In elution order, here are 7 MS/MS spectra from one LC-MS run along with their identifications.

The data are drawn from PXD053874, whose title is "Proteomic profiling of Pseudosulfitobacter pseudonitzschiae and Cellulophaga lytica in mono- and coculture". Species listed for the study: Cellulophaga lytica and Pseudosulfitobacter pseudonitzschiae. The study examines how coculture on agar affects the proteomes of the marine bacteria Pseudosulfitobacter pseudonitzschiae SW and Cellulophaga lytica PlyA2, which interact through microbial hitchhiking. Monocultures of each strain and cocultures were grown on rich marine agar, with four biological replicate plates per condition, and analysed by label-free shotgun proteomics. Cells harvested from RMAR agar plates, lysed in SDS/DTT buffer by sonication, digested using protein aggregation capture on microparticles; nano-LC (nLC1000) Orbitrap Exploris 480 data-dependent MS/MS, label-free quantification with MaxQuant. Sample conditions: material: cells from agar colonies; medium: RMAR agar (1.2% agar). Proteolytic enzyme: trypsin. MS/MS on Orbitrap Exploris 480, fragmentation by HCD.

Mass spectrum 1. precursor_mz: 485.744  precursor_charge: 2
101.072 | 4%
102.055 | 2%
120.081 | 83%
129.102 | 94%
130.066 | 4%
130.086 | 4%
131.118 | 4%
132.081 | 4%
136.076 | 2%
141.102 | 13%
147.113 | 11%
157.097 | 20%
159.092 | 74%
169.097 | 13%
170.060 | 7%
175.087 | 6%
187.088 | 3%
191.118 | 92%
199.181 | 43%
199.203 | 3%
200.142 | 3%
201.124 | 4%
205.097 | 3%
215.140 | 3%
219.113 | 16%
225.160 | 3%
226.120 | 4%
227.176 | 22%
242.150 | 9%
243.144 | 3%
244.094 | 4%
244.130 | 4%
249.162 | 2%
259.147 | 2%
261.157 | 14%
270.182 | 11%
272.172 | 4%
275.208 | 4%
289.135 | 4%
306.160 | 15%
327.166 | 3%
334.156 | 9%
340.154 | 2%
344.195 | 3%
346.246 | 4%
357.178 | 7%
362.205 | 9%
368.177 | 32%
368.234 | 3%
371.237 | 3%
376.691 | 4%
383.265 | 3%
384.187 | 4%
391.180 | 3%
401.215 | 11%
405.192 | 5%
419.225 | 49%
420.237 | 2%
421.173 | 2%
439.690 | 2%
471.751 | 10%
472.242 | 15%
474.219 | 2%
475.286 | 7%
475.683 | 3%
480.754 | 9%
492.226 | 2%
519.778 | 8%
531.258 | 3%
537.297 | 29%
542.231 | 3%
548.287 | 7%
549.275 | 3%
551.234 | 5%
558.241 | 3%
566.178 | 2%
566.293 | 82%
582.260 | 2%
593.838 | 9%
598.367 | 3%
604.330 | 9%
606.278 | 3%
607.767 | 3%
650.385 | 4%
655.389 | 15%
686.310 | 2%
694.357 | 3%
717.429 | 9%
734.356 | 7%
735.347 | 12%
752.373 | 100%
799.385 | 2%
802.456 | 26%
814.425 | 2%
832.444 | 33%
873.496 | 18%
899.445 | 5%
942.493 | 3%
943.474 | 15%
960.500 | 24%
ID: AFWFGTNK
Estimated probability: 0.99
Bond coverage: 7 of 7; Species: Cellulophaga lytica
Peak labels:
* 752.373 = y6
* 129.102 = y1-H2O
* 191.118 = a2
* 120.081 = Imm-F
* 566.293 = y5
* 159.092 = Imm-W
* 419.225 = y4
* 368.177 = y6-NH3^2+
* 219.113 = b2
* 306.160 = int FW-CO
* 261.157 = y2
* 735.347 = y6-NH3
* 401.215 = y4-H2O
* 147.113 = y1
* 334.156 = int FW
* 362.205 = y3
* 734.356 = y6-H2O
* 548.287 = y5-H2O
* 899.445 = y7
* 405.192 = b3
* 244.130 = y2-NH3
* 130.086 = y1-NH3
* 376.691 = y6^2+
* 205.097 = int FG
* 344.195 = y3-H2O
* 243.144 = y2-H2O
* 492.226 = int WFGT
Probable co-eluting peptide: GVLILQDLEEAKK/3 at m/z 485.95, with b2 157.097, b3 270.182, y2 275.208, y3 346.246, b4 383.265, y4 475.286, y5 604.330, y7 832.444, y8 960.500

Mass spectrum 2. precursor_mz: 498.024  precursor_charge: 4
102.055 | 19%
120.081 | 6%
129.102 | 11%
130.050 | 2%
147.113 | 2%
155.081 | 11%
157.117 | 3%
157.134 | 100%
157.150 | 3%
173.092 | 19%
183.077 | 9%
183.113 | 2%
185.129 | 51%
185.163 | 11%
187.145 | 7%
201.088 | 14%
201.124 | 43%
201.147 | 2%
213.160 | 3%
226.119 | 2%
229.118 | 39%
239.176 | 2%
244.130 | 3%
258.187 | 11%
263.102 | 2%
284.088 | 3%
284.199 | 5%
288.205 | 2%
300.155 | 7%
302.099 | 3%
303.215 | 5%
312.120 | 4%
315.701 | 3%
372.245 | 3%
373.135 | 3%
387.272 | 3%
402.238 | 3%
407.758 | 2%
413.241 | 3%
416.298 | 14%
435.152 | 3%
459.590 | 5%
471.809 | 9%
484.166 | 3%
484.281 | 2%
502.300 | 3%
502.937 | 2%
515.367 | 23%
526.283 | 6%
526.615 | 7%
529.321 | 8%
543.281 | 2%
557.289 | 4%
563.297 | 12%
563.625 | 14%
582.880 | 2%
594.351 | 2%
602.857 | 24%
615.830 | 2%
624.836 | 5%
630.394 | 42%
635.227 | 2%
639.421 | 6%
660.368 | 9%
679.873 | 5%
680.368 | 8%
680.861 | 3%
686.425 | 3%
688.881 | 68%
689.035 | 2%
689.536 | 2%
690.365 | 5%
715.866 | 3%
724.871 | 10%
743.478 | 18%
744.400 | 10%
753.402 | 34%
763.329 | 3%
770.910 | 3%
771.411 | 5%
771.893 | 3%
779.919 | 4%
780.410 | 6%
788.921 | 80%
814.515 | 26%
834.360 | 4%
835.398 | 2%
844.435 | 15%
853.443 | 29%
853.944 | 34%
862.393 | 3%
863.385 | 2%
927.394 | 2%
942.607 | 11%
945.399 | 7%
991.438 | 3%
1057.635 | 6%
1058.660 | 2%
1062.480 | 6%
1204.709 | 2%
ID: ALVEAEGDFDKAIDVLRK
Estimated probability: 0.99
Bond coverage: 16 of 17; Species: Cellulophaga lytica
Peak labels:
* 157.134 = a2
* 788.921 = y14^2+
* 688.881 = y12^2+
* 185.129 = b2
* 201.124 = int VE-CO
* 630.394 = y5
* 229.118 = int VE
* 753.402 = y13^2+
* 853.944 = y15^2+ iso1
* 853.443 = y15^2+
* 814.515 = y7
* 602.857 = y10^2+
* 515.367 = y4
* 102.055 = Imm-E
* 173.092 = int EA-CO
* 743.478 = y6
* 844.435 = y15-H2O^2+
* 201.088 = int EA
* 416.298 = y3
* 942.607 = y8
* 129.102 = y1-H2O
* 258.187 = y4^2+
* 185.163 = int LV-CO
* 744.400 = y13-H2O^2+
* 183.077 = int EA-H2O
* 471.809 = y8^2+
* 660.368 = y11^2+
* 529.321 = y9^2+
* 680.368 = y12-NH3^2+
* 526.615 = y14^3+ iso1
* 300.155 = int VEA
* 1057.635 = y9
* 120.081 = Imm-F
* 526.283 = y14^3+
* 780.410 = y14-NH3^2+
* 284.199 = b3
* 303.215 = y2
* 459.590 = y12^3+
* 679.873 = y12-H2O^2+
* 779.919 = y14-H2O^2+
* 213.160 = int LV
* 402.238 = y10^3+
* 315.701 = y5^2+
* 435.152 = int GDFD
* 284.088 = int EGD-H2O
* 372.245 = y6^2+
* 373.135 = int AEGD
* 244.130 = int DK
* 302.099 = int EGD
* 413.241 = b4
* 407.758 = y7^2+
* 147.113 = y1
* 1204.709 = y10
* 484.281 = b5
* 263.102 = int DF

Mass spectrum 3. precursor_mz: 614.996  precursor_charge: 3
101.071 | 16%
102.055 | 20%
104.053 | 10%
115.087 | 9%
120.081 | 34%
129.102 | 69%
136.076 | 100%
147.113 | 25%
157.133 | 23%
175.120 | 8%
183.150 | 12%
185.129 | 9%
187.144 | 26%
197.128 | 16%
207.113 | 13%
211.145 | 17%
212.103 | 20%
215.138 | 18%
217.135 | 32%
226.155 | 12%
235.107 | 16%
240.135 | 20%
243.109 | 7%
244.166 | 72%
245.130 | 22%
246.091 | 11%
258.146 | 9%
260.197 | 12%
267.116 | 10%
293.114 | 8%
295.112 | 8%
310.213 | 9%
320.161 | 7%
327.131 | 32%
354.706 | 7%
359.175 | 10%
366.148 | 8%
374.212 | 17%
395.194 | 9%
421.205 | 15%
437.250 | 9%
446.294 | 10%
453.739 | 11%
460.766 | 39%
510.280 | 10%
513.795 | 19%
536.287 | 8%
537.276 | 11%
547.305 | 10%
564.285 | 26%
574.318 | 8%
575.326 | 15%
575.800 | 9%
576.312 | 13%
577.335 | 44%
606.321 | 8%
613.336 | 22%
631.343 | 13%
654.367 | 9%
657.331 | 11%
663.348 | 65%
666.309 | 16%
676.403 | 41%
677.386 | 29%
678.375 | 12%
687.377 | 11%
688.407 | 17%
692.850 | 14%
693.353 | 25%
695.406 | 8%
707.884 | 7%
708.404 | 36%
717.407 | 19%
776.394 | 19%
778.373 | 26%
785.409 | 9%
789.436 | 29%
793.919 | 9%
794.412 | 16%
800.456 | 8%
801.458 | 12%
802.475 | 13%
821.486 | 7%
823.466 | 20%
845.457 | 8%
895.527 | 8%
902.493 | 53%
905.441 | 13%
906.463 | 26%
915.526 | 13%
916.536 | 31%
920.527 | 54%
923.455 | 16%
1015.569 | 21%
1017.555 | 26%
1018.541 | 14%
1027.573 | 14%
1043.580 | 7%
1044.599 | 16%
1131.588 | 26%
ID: EKPLYYEPFVGYIPK
Estimated probability: 0.99
Bond coverage: 9 of 14; Species: Cellulophaga lytica
Peak labels:
* 136.076 = Imm-Y
* 244.166 = y2
* 129.102 = y1-H2O
* 920.527 = y8
* 577.335 = y5
* 676.403 = y6
* 460.766 = y8^2+
* 120.081 = Imm-F
* 564.285 = int PFVGY
* 147.113 = y1
* 613.336 = b5-H2O
* 102.055 = a1
* 240.135 = b2-H2O
* 823.466 = y7
* 776.394 = b6-H2O
* 794.412 = b6
* 923.455 = b7
* 666.309 = int PLYYE
* 905.441 = b7-H2O
* 631.343 = b5
* 258.146 = b2
* 320.161 = int VGY
Probable co-eluting peptide: KPLLENLSKFEDNGVAYMIKDPEVYR/5 at m/z 614.52, with y1 175.120, b2 226.155, y3 437.250, y5 663.348, b6 695.406, y6 778.373, b8 895.527, y7 906.463

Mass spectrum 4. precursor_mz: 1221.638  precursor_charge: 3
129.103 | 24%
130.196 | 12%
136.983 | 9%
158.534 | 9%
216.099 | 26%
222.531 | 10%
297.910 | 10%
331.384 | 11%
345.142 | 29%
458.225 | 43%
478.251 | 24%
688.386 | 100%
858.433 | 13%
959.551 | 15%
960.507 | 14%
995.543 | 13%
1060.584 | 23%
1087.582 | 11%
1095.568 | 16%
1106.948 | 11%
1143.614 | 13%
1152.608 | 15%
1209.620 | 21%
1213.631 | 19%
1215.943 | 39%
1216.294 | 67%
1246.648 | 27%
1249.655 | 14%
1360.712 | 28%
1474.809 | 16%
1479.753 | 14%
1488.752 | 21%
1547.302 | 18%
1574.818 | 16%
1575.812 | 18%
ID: NTELISGTLKTDGDKSSLEVTLNGETATVPLTTEK
Estimated probability: 0.90
Bond coverage: 11 of 34; Species: Cellulophaga lytica
Peak labels:
* 688.386 = y6
* 458.225 = b4
* 1215.943 = p-NH3^3+
* 345.142 = b3
* 1360.712 = y13
* 1246.648 = y12
* 216.099 = b2
* 478.251 = y4
* 129.103 = y1-H2O
* 1060.584 = y10
* 1575.812 = y15 iso1
* 1095.568 = b21^2+
* 1574.818 = y15
* 959.551 = y9
* 1479.753 = b29-NH3^2+

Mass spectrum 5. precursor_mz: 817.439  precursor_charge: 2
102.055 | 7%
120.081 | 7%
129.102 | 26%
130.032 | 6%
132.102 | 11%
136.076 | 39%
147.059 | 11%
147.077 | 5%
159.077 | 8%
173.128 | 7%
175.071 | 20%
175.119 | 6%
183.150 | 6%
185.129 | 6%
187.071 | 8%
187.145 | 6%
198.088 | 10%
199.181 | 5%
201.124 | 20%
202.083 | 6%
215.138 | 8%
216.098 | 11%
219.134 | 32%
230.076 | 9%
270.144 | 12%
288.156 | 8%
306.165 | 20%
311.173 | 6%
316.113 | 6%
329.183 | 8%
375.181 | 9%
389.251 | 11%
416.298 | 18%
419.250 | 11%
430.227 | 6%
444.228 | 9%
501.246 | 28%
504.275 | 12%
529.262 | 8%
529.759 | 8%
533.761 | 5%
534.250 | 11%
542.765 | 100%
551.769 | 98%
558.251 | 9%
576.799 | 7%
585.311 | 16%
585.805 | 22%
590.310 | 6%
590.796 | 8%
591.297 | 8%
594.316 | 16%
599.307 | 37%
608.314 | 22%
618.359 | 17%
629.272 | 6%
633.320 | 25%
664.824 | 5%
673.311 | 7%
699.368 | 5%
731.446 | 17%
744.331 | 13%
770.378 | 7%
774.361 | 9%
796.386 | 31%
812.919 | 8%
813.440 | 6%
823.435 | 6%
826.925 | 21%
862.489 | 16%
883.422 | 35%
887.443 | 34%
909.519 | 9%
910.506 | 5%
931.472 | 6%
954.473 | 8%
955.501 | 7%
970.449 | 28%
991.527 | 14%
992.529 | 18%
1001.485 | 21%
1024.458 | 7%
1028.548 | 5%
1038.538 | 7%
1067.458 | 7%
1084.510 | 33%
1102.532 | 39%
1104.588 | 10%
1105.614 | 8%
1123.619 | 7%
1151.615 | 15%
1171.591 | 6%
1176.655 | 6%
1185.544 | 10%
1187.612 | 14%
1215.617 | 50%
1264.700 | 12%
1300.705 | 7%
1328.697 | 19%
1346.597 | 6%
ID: AM[Oxidation]RPSNTLNTIISSI
Estimated probability: 0.90
Bond coverage: 10 of 14; Species: Cellulophaga lytica
Peak labels:
* 542.765 = b10-H2O^2+
* 551.769 = b10^2+
* 1215.617 = b11
* 1102.532 = b10
* 599.307 = b11-H2O^2+
* 887.443 = b8
* 1084.510 = b10-H2O
* 219.134 = y2
* 501.246 = b9^2+
* 608.314 = b11^2+
* 1001.485 = b9
* 201.124 = y2-H2O
* 306.165 = y3
* 175.071 = int SS
* 1328.697 = b12
* 1151.615 = b11-CH4SO
* 1264.700 = b12-CH4SO
* 216.098 = int NT
* 419.250 = y4
* 132.102 = y1
* 198.088 = int NT-H2O
* 774.361 = b7
* 375.181 = b3
* 444.228 = b8^2+
* 215.138 = int TL
* 329.183 = int NTL
* 288.156 = y3-H2O
* 1038.538 = b10-CH4SO
* 1300.705 = a12
* 673.311 = b6
* 430.227 = int TLNT
* 187.145 = int TL-CO
* 202.083 = int SN
* 311.173 = int NTL-H2O
* 147.077 = int SS-CO
* 699.368 = b13-H2O^2+

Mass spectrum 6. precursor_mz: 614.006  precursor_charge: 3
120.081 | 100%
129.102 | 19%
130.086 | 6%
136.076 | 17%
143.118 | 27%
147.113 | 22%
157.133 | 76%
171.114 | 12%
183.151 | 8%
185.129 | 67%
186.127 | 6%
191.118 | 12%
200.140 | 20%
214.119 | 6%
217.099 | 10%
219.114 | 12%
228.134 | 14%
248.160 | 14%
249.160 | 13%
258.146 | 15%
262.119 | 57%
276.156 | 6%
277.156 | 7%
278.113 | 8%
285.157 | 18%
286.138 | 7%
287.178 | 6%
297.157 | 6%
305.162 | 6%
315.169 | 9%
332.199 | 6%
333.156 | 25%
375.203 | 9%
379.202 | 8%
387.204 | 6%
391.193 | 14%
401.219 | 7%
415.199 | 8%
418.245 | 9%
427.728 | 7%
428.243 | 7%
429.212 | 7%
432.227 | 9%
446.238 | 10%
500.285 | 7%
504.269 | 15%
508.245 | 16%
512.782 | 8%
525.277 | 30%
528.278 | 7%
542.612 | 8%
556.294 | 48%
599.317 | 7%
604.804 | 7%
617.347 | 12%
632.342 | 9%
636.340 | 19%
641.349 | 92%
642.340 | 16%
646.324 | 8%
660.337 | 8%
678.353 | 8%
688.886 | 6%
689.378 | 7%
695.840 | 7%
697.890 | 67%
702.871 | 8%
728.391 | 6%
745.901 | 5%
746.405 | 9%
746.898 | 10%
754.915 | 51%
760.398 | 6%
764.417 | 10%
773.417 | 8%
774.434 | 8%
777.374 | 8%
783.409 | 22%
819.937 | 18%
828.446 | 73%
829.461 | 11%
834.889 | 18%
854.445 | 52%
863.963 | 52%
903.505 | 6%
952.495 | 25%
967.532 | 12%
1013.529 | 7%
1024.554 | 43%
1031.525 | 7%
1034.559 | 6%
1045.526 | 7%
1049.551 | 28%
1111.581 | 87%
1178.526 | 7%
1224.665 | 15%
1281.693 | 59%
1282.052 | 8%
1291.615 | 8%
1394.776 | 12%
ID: IAFNLGLSGLAFKEMTK
Estimated probability: 0.99
Bond coverage: 16 of 16; Species: Cellulophaga lytica
Peak labels:
* 120.081 = Imm-F
* 641.349 = y12^2+
* 1111.581 = y10
* 157.133 = a2
* 828.446 = y15^2+
* 185.129 = b2
* 697.890 = y13^2+
* 1281.693 = y12
* 262.119 = int FN
* 854.445 = y7
* 863.963 = y16^2+
* 754.915 = y14^2+
* 556.294 = y10^2+
* 1024.554 = y9
* 143.118 = int LG-CO
* 333.156 = int AFN
* 147.113 = y1
* 783.409 = y6
* 200.140 = int NL-CO
* 129.102 = y1-H2O
* 636.340 = y5
* 285.157 = int NLG
* 819.937 = y15-NH3^2+
* 508.245 = y4
* 1224.665 = y11
* 504.269 = y9-NH3^2+
* 258.146 = int KE
* 228.134 = int NL
* 248.160 = y2
* 967.532 = y8
* 1394.776 = y13
* 171.114 = int LG
* 191.118 = int AF-CO
* 219.114 = int AF
* 446.238 = b4
* 375.203 = int FNL
* 315.169 = int GLSG
* 432.227 = int FNLG
* 418.245 = a4
* 746.405 = y14-NH3^2+
* 632.342 = y12-H2O^2+
* 512.782 = y9^2+
* 379.202 = y3
* 599.317 = b6-NH3
* 427.728 = y7^2+
* 689.378 = y13-NH3^2+
* 429.212 = b4-NH3
* 688.886 = y13-H2O^2+
* 130.086 = y1-NH3
* 332.199 = b3
* 745.901 = y14-H2O^2+

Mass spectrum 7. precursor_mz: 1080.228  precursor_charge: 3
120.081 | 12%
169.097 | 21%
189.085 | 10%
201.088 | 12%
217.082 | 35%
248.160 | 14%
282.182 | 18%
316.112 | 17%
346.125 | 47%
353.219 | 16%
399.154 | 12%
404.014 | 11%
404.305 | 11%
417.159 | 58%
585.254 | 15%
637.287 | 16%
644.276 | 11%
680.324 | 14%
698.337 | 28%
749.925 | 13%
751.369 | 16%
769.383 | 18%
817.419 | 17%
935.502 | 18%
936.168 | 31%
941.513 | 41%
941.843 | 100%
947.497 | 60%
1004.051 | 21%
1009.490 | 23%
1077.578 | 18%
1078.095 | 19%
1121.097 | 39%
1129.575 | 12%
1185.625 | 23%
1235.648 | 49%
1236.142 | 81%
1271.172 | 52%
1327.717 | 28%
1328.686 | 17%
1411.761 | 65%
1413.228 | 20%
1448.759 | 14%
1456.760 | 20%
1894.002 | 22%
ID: TDEAPALATQSFLPIVQAFTKTTGIEMETK
Estimated probability: 0.90
Bond coverage: 14 of 29; Species: Cellulophaga lytica
Peak labels:
* 1236.142 = b24-H2O^2+
* 1411.761 = y26^2+
* 947.497 = y17^2+
* 417.159 = b4
* 1271.172 = y23^2+
* 1235.648 = y22^2+
* 346.125 = b3
* 1121.097 = y20^2+
* 217.082 = b2
* 698.337 = b7
* 1327.717 = y24^2+
* 1009.490 = y9
* 1894.002 = y17
* 1004.051 = y18^2+
* 169.097 = int AP
* 1456.760 = y13
* 282.182 = int PAL
* 1077.578 = y19^2+
* 769.383 = b8
* 316.112 = int DEA
* 353.219 = int APAL
* 751.369 = b8-H2O
* 637.287 = y5
* 585.254 = b6
* 248.160 = y2
* 680.324 = b7-H2O
* 201.088 = int EA
* 120.081 = Imm-F
* 399.154 = b4-H2O
* 189.085 = a2